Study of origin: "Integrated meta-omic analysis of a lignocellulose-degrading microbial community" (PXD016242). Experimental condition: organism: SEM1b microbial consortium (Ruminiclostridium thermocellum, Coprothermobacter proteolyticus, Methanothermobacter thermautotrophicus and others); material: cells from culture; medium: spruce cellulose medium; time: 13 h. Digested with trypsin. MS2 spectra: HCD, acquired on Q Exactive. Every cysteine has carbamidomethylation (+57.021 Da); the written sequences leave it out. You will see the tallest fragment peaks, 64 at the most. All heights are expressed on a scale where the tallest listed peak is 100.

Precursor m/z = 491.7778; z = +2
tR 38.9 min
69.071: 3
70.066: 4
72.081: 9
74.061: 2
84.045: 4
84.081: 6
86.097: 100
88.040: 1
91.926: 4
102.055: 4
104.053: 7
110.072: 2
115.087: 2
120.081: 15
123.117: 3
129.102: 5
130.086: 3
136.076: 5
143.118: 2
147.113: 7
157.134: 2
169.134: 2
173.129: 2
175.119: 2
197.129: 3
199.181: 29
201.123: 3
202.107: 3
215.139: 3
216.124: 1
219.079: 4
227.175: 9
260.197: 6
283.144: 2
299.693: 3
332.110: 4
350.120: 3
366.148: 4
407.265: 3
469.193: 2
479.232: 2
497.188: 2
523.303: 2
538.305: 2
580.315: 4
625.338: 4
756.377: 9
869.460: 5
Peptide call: ILMSMFLK, high, 99%
Molecular formula: C46H79N9O10S2 | Theoretical neutral mass: 981.5391 Da | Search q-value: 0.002 | Protein: Flavodoxin domain-containing protein (Cthe_3142, A3DK58) | Location: 113-120 | Organism: Acetivibrio thermocellus | Neutral mass: 981.541 Da
Peak identities: 84.081 -> imm(K-NH3), 86.097 -> imm(L/I), 104.053 -> imm(M), 120.081 -> imm(F), 129.102 -> y_1-H2O, 130.086 -> y_1-NH3, 147.113 -> y_1, 199.181 -> a_2, 219.079 -> internal MS, 227.175 -> b_2, 260.197 -> y_2, 332.110 -> internal MSM-H2O, 350.120 -> internal MSM, 366.148 -> internal SMF, 407.265 -> y_3, 479.232 -> internal SMFL, 497.188 -> internal MSMF, 538.305 -> y_4, 625.338 -> y_5, 756.377 -> y_6, 869.460 -> y_7